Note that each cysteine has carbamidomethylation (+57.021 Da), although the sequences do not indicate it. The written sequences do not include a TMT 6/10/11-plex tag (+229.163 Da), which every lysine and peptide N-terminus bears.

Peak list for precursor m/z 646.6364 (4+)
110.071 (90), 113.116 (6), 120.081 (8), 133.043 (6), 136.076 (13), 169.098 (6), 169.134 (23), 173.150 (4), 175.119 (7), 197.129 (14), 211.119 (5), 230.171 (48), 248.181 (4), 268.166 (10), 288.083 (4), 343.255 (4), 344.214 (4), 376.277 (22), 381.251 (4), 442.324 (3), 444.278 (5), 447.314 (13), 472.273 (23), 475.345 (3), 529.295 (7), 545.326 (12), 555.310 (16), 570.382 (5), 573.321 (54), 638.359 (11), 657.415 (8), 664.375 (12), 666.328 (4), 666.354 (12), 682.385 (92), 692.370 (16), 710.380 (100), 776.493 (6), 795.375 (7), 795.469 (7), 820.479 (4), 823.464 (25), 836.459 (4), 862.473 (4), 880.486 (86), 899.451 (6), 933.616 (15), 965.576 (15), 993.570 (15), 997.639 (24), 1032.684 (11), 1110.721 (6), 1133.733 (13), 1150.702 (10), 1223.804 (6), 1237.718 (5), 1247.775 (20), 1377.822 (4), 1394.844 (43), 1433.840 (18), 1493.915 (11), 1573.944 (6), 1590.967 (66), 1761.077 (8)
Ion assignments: imm(H) at 110.071 | imm(F) at 120.081 | int PV-CO at 169.134 | int PV at 197.129 | intact tag at 230.171 | int GLP at 268.166 | b2+ at 344.214 | y1+ at 376.277 | int LGLP at 381.251 | a3+ at 444.278 | y2+ at 447.314 | b3+ at 472.273 | a4+ at 545.326 | b4-H2O+ at 555.310 | b4+ at 573.321 | int VKEA at 657.415 | a5+ at 682.385 | b5-H2O+ at 692.370 | b5+ at 710.380 | a6+ at 795.469 | b6+ at 823.464 | b7-H2O+ at 862.473 | b7+ at 880.486 | y4+ at 933.616 | a8+ at 965.576 | b8+ at 993.570 | y5+ at 1032.684 | y6+ at 1133.733 | y7+ at 1247.775 | y8-NH3+ at 1377.822 | y8+ at 1394.844 | y9+ at 1493.915 | y10-NH3+ at 1573.944 | y10+ at 1590.967 | y12+ at 1761.077
Match: GGQTHLGLPVFNTVKEAK
Posterior probability: 99%
Modifications: only the fixed ones | Formula: C109[13C]12H198N27[15N]3O31 | Calculated mass: 2582.5153 Da | Precursor mass error: +0.5 ppm | Share of listed intensity explained: 81% | Cleavages seen: 15 of 17 | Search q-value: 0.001 | Neutral mass: 2582.516 Da | Order not shown by the fragments: G1-G2, K15-E16

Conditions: Species sampled: Homo sapiens. Recorded for this sample: strain: iPSC line with NKX2-1 GFP and SFTPC tdTomato reporters; material: iPSC-derived alveolar epithelial type 2 cells; genotype: doxycycline-inducible KRAS G12D in AAVS1; extract: whole proteome; tmt mix: doxycycline vs vehicle. Protease for the digest: trypsin. MS/MS acquired on Q Exactive HF-X. Fragments with a clear isotope pattern were recalculated as singly charged ions.